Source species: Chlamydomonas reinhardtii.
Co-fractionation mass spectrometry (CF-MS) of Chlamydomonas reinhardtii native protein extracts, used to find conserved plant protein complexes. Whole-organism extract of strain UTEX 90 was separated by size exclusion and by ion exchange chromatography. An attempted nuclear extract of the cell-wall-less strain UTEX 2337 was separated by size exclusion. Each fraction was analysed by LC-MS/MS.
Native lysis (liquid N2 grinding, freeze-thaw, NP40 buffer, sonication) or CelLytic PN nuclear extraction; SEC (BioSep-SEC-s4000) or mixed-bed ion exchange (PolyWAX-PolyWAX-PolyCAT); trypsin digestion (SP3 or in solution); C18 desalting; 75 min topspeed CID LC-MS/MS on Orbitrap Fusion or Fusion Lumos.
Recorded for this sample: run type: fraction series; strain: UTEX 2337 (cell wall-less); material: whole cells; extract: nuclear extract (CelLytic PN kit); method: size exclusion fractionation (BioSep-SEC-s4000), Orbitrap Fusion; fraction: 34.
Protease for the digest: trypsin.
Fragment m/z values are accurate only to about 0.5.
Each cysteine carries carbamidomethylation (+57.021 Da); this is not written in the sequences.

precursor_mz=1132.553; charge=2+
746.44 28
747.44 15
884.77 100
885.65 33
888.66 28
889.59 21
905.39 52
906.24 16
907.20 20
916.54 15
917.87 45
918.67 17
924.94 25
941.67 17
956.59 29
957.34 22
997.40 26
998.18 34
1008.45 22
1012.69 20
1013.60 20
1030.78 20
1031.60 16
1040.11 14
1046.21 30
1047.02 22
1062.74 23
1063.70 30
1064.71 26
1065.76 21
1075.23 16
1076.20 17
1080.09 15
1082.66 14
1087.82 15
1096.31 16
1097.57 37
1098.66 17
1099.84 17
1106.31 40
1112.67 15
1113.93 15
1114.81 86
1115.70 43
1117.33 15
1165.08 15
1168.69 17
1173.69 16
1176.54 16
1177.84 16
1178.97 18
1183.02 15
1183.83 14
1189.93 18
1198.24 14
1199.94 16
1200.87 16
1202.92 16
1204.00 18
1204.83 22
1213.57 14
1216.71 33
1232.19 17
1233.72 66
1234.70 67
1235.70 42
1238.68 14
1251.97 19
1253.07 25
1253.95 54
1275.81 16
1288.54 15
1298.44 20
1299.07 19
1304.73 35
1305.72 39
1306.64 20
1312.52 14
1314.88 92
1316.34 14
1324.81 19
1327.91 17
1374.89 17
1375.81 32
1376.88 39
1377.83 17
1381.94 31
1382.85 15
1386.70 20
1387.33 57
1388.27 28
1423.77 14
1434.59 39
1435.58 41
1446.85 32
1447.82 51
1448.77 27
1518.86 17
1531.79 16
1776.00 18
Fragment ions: 747.44 is y7, 1234.70 is y12, 1305.72 is y13 +A, 1376.88 is y14 +A, 1447.82 is y15 +A, 888.66 is b9, 1776.00 is b18, 941.67 is b10-H2O, 1012.69 is b11-H2O, 1235.70 is y12 isotope, 1306.64 is y13 isotope, 1377.83 is y14 isotope, 1448.77 is y15 isotope
Suggested sequence: STLTDSLVAAAGIM[+15.9949]AVEQ[+0.9840]AGDAR
Posterior probability: 60%
Observed mass: 2263.091 Da